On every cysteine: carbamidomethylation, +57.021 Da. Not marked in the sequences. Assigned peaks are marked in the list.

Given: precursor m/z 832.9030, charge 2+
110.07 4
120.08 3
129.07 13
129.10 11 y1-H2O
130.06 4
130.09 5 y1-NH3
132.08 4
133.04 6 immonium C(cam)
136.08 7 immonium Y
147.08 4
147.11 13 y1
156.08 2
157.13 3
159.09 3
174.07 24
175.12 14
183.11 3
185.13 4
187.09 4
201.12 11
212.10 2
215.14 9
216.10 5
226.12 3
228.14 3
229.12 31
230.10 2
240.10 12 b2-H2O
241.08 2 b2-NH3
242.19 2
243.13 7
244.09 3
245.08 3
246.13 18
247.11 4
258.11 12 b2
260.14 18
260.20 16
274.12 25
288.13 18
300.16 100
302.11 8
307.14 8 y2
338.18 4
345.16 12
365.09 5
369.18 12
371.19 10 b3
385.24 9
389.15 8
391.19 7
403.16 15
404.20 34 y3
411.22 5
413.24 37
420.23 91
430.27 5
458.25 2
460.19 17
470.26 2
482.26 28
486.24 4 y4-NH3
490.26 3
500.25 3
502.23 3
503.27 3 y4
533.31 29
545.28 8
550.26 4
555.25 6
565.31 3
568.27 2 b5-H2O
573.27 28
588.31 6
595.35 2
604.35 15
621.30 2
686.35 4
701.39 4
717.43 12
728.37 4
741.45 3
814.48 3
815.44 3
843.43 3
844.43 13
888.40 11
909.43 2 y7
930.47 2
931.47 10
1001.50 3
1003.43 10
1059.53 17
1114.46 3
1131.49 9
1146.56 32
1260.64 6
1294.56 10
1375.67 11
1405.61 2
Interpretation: EQINTAVNEYVPCK (prob. 90%)
Formula: C71H113N19O25S
Calculated mass: 1663.7876 Da
Error: +2.3 ppm
Bond coverage: 7 of 13
Measured neutral mass: 1663.791 Da
Residues whose order the peaks leave open: E1-Q2, N4-V7, N8-Y10

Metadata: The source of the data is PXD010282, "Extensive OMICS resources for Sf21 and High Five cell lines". Species in the dataset: Spodoptera frugiperda and Trichoplusia ni. The proteins were cleaved with trypsin. The peak lists were processed by MaxQuant, which moves fragments of known charge to their 1+ m/z.